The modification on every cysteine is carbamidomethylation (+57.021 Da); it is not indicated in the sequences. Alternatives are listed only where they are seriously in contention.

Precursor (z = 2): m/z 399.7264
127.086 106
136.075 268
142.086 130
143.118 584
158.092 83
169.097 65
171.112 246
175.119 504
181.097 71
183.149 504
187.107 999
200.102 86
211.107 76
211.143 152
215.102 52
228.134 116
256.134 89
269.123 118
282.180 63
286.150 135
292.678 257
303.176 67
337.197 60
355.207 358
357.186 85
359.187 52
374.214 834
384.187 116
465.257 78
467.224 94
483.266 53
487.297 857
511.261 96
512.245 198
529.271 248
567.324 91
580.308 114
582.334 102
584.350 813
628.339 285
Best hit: DVPLAQR
Confidence: 99%
Modifications: none
Molecular formula: C34H59N11O11
Precursor error: -1.6 ppm
Cleavages seen: 5 of 6
Termini: one end was not made by the enzyme
Residues the ladder does not order: D1-V2
Fragment annotation: 187.107 [a2]; 487.297 [y4]; 374.214 [y3]; 584.350 [y5]; 175.119 [y1]; 183.149 [int PL-CO]; 292.678 [y5++]; 211.143 [int PL]; 286.150 [y2-NH3]; 567.324 [y5-NH3]; 200.102 [int AQ]; 357.186 [y3-NH3]; 158.092 [y1-NH3]; 303.176 [y2]; 282.180 [int PLA]; 215.102 [b2]

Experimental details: Derived from Arabidopsis thaliana. Experimental condition: material: recombinant GST-RCD1 protein; extract: TiO2 phosphopeptide enrichment. enzyme=trypsin. Which instrument and fragmentation? Q Exactive HF and HCD.